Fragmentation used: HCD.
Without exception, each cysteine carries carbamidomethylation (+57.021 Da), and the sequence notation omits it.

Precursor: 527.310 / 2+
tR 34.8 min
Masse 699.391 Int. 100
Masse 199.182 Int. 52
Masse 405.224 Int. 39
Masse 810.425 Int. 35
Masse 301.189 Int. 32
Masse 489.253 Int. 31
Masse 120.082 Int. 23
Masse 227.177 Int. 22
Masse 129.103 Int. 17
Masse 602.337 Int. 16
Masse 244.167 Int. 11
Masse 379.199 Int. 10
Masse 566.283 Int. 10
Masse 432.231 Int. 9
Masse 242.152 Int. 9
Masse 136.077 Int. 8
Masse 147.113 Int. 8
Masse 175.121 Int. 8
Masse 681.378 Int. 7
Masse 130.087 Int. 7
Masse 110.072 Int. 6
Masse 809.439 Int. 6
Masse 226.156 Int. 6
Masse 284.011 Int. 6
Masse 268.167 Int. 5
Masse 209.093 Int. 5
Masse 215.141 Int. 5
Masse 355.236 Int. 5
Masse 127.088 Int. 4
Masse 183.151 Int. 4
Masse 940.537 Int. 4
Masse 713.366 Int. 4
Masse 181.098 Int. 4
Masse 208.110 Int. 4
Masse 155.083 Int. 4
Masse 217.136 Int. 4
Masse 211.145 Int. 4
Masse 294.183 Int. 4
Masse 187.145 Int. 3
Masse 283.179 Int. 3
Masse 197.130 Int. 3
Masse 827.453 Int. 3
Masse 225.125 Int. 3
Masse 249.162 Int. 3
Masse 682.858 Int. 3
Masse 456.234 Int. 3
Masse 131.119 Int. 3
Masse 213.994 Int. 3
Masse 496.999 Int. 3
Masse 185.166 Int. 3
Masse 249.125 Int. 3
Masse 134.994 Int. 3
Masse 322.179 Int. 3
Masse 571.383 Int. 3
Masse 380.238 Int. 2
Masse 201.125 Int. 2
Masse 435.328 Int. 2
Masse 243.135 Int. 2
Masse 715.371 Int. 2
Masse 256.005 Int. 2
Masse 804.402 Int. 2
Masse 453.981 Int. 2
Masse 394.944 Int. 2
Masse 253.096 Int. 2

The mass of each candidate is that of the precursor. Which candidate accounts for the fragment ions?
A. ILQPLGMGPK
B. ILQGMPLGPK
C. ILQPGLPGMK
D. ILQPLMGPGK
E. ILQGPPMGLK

(A)

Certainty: 0.90
Explained peaks: y1 147.113, y2 244.167, y3 301.189, y4 432.231, y5 489.253, y6 602.337, y7 699.391, y8 827.453, y9 940.537, b2 227.177, b3 355.236, y1-H2O 129.103, y1-NH3 130.087, y2-H2O 226.156, y3-H2O 283.179, y8-NH3 810.425, a2 199.182, internal GP-CO 127.088, internal GP 155.083, internal PL-CO 183.151, internal PL 211.145, internal LQ 242.152, internal PLG 268.167, internal PLGMG 456.234